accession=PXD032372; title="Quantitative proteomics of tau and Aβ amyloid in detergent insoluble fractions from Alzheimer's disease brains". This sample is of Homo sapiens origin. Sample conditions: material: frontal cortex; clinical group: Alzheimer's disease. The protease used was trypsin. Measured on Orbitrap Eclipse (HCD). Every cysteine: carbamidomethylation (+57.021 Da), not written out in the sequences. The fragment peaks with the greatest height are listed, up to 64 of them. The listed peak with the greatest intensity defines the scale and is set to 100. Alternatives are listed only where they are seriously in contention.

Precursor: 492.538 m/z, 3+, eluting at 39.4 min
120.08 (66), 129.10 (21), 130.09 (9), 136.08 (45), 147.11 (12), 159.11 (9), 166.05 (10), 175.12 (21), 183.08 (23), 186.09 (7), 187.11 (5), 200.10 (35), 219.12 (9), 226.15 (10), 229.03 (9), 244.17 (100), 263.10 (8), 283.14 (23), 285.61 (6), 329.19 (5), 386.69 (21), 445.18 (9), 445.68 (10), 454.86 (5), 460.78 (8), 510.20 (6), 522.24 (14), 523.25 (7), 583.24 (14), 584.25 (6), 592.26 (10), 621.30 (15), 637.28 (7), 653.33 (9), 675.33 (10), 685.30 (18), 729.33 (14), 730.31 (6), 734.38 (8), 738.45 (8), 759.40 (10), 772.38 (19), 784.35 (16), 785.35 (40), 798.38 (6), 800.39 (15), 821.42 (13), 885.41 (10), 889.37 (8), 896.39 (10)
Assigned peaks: 120.08 imm(F) | 136.08 imm(Y) | 175.12 y1 | 283.14 a2 | 445.18 y7++ | 445.68 y7++ M+1 | 583.24 y9++ | 592.26 y5 | 729.33 y6 | 889.37 y7
Best match: FYFECHNSTDR
Reliability: confident, 99%
PTMs: only the fixed ones; Chemical formula: C64H86N18O21S; Monoisotopic mass: 1474.5936 Da; Backbone bonds with an ion: 5 of 10; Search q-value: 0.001; Protein match: Protein unc-13 homolog C (UNC13C, Q8NB66); Species: Homo sapiens; Residues whose order the peaks leave open: F1-Y2, F3-E4, N7-D10